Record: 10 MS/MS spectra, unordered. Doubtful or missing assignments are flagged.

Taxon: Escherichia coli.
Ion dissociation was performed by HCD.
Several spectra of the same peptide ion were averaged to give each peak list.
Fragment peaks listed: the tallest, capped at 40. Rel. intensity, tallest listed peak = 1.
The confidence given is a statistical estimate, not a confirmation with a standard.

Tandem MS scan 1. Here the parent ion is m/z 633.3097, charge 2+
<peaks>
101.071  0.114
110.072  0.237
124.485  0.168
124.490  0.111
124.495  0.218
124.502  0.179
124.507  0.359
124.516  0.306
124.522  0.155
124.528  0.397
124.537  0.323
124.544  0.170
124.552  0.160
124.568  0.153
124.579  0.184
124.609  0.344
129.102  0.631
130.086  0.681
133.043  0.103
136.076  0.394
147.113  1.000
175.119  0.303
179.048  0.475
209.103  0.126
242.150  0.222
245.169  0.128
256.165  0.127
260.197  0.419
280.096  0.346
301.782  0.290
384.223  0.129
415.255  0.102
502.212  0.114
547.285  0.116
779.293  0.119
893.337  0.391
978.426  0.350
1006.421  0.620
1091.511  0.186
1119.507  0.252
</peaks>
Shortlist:
1. GDGYDRDNLLK (99%)
Chemical formula: C53H84N16O20; Intensity explained: 46%; From protein: Uncharacterized protein YejA (yejA, P33913)
Peaks accounted for: y1+ = 147.113; y1-NH3+ = 130.086; y1-H2O+ = 129.102; b9+ = 1006.421; y2+ = 260.197; imm Y = 136.076; b8+ = 893.337; a9+ = 978.426; b10+ = 1119.507; a10+ = 1091.511; b7+ = 779.293; y9++ = 547.285

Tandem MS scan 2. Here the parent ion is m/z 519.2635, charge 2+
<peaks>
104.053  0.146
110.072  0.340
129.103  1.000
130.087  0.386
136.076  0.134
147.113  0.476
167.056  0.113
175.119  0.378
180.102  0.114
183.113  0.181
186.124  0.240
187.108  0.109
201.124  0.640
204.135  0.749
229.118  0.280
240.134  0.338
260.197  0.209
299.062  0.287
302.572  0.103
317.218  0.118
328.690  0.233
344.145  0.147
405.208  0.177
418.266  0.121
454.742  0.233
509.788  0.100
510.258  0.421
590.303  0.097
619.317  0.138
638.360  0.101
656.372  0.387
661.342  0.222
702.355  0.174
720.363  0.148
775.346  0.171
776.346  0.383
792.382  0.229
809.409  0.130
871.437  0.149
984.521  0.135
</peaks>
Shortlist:
1. EVMAEFRR (90%)
Chemical formula: C44H72N14O13S; Intensity explained: 29%
Peaks accounted for: a2+ = 201.124; parent-H2O++ = 510.258; y1+ = 175.119; b2+ = 229.118; y7++ = 454.742; y6-NH3+ = 792.382; y5-NH3+ = 661.342; y6++ = 405.208; imm M = 104.053; y6+ = 809.409; y4-NH3+ = 590.303

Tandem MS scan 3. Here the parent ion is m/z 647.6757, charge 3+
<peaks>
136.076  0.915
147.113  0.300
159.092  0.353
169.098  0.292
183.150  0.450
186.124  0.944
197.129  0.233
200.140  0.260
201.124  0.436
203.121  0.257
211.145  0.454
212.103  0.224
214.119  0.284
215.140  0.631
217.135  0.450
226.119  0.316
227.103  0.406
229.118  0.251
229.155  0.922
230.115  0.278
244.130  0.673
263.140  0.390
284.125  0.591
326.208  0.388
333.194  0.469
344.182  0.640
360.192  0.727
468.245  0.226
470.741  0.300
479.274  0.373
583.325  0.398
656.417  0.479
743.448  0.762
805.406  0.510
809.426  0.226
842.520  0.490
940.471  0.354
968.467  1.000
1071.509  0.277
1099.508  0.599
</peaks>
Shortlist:
1. FMDRVVGYMVSPLLWK (90%)
Chemical formula: C92H141N21O21S2; Intensity explained: 35%; From protein: DNA topoisomerase 1 (topA, P06612)
Peaks accounted for: b8+ = 968.467; imm Y = 136.076; y6+ = 743.448; b9+ = 1099.508; b7+ = 805.406; y7+ = 842.520; y5+ = 656.417; y2+ = 333.194; a8+ = 940.471; imm W = 159.092; y1+ = 147.113; a9+ = 1071.509

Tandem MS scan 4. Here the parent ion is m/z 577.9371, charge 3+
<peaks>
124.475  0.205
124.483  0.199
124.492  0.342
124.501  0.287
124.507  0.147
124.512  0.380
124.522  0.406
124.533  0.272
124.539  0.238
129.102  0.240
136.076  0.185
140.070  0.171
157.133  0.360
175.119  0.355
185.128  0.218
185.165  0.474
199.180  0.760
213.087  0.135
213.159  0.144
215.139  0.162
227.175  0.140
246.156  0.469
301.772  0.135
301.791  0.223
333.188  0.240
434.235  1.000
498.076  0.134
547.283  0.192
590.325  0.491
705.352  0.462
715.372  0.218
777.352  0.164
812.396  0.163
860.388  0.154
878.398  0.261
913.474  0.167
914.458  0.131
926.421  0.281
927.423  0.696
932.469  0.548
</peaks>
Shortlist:
1. ETLGAHADTMDGVTGTR (90%)
Chemical formula: C69H114N22O28S; Intensity explained: 26%; From protein: 1,4-alpha-glucan branching enzyme GlgB (glgB, P07762)
Peaks accounted for: y4+ = 434.235; y6+ = 590.325; y7+ = 705.352; y1+ = 175.119; b9-H2O+ = 878.398; y3+ = 333.188; b8-H2O+ = 777.352; b2-H2O+ = 213.087

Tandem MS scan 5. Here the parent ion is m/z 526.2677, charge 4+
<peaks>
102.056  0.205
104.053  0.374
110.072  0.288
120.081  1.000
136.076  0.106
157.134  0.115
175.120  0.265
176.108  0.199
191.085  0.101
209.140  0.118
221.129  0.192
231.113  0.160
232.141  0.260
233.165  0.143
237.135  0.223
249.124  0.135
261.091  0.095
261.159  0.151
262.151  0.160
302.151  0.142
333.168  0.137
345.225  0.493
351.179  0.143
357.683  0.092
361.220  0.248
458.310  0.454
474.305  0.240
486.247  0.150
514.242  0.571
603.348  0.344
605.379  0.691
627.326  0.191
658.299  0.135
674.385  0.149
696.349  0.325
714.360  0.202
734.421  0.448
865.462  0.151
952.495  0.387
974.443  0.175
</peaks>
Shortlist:
1. FTALFDTHHMNIAELVSR (90%)
Chemical formula: C94H144N26O27S; Intensity explained: 40%
Peaks accounted for: imm F = 120.081; imm M = 104.053; y5+ = 603.348; imm H = 110.072; y1+ = 175.120; y3+ = 361.220; y4+ = 474.305; imm E = 102.056; a2+ = 221.129; y2+ = 262.151; b2-H2O+ = 231.113; y6+ = 674.385; b3-H2O+ = 302.151; b2+ = 249.124; b11++ = 658.299

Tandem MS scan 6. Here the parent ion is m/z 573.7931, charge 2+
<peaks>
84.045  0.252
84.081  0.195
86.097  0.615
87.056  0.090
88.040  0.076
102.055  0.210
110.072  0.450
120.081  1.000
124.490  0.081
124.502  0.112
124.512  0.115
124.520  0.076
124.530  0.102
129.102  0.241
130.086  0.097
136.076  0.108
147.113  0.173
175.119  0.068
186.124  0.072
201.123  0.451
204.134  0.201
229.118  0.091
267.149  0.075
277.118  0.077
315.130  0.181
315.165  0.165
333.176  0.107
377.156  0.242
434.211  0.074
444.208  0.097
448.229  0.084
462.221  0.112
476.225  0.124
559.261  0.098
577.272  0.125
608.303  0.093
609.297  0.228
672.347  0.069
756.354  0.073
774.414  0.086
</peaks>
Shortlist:
1. IMQQLAEEGK (90%)
Chemical formula: C48H83N13O17S; Intensity explained: 36%
Peaks accounted for: imm L/I = 86.097; imm E-H2O = 84.045; y1-H2O+ = 129.102; imm E = 102.055; y2+ = 204.134; imm K-NH3 = 84.081; y1+ = 147.113; y3-H2O+ = 315.165; y4+ = 462.221; y3+ = 333.176; y1-NH3+ = 130.086; y4-H2O+ = 444.208; y2-H2O+ = 186.124

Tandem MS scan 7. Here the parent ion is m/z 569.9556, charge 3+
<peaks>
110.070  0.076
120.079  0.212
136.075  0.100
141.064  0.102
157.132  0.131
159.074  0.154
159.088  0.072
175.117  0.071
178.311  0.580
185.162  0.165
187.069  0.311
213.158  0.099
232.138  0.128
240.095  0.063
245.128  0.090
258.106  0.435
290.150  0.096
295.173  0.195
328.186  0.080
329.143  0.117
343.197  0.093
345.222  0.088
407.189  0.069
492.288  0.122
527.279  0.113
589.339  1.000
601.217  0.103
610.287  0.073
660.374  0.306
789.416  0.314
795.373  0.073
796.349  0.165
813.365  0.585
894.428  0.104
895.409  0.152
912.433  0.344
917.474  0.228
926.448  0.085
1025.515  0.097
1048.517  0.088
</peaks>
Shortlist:
1. GEAIAAFMQEAPFIGR (99%)
Chemical formula: C77H118N20O22S; Intensity explained: 54%; From protein: Trehalose-6-phosphate phosphatase (otsB, P31678)
Peaks accounted for: y5+ = 589.339; b3+ = 258.106; y7+ = 789.416; b2+ = 187.069; y6+ = 660.374; y8+ = 917.474; imm F = 120.079; y5++ = 295.173; a2+ = 159.074; y2+ = 232.138; y4+ = 492.288; QEA internal = 329.143; AAF internal = 290.150; PF internal = 245.128; y3+ = 345.222; y9+ = 1048.517; y1+ = 175.117; b3-H2O+ = 240.095

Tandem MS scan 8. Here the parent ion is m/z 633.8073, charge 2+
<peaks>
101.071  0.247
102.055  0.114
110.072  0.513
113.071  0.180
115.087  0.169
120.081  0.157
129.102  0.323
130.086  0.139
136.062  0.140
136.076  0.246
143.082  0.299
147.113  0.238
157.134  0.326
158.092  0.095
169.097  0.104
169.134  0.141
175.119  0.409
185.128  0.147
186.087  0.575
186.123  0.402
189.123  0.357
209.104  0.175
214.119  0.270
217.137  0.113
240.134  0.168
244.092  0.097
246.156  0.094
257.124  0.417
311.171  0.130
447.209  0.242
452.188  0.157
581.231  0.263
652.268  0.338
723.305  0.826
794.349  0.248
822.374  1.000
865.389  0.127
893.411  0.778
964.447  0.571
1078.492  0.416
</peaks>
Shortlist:
1. GDAAHEAAVAANVA (99%)
Chemical formula: C52H83N17O20; Intensity explained: 69%; From protein: Bifunctional protein TrpGD (trpGD, P00904)
Peaks accounted for: b9+ = 822.374; b8+ = 723.305; b10+ = 893.411; AN internal = 186.087; b11+ = 964.447; imm H = 110.072; AAN internal = 257.124; b12+ = 1078.492; NV-CO internal = 186.123; y2+ = 189.123; b7+ = 652.268; AA internal = 143.082; NV internal = 214.119; b6+ = 581.231; b10++ = 447.209; AH internal = 209.104; AA-CO internal = 115.087; b5+ = 452.188; imm E = 102.055; b3+ = 244.092; AN-CO internal = 158.092

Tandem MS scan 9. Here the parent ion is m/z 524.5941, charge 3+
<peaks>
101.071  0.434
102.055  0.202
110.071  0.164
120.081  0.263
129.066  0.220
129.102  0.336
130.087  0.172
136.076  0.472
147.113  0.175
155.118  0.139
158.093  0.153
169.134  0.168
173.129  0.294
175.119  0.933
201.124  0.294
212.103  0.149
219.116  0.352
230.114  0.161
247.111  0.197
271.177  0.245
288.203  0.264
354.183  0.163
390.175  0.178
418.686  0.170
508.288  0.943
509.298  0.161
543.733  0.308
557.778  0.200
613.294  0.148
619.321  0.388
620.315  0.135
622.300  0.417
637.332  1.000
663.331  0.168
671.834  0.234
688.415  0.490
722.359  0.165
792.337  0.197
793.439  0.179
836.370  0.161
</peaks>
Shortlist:
1. GATVELADGVEGYLR and a sodium ion in place of a proton (+21.982 Da), position not fixed by the fragments (99%)
From protein: Small ribosomal subunit protein bS1 (rpsA, P0AG67)
Peaks accounted for: y5+ = 637.332; y4+ = 508.288; y1+ = 175.119; imm Y = 136.076; a2+ = 101.071; y11++ = 622.300; y5-H2O+ = 619.321; TV internal = 201.124; TV-CO internal = 173.129; y2+ = 288.203; y2-NH3+ = 271.177; y12++ = 671.834; b2+ = 129.066; imm E = 102.055; y13++ = 722.359; b3+ = 230.114; y4+ isotope = 509.298; b9+ = 836.370; y1-NH3+ = 158.093; b3-H2O+ = 212.103; y11-H2O++ = 613.294; y5-H2O+ isotope = 620.315

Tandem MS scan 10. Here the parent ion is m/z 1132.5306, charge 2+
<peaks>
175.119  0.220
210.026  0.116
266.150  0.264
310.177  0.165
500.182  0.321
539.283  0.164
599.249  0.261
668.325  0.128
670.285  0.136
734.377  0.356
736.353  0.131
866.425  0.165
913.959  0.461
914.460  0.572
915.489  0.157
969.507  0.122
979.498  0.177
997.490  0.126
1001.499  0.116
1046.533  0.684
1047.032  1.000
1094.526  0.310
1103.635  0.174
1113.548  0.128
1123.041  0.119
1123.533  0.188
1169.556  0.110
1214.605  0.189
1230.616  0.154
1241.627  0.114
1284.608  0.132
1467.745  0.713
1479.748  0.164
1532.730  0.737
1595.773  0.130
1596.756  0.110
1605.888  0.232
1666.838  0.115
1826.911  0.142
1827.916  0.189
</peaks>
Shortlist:
1. FDRYN(deam)AVIDQMLEEGTAYK (50%)
2. FDRYNAVIDQ(deam)MLEEGTAYK (40%)
Localization is not certain.
From protein: Glutamate--tRNA ligase (gltX, P04805)
Peaks accounted for for the first candidate: b12+ = 1467.745; y16-H2O++ = 914.460; b12++ = 734.377; y16-H2O+ = 1827.916; parent-H2O++ = 1123.533; y2+ = 310.177; y13-NH3+ = 1479.748; y5+ = 539.283; y11+ = 1284.608; y6+ = 668.325; y17++ = 1001.499; b13+ = 1596.756; y10+ = 1169.556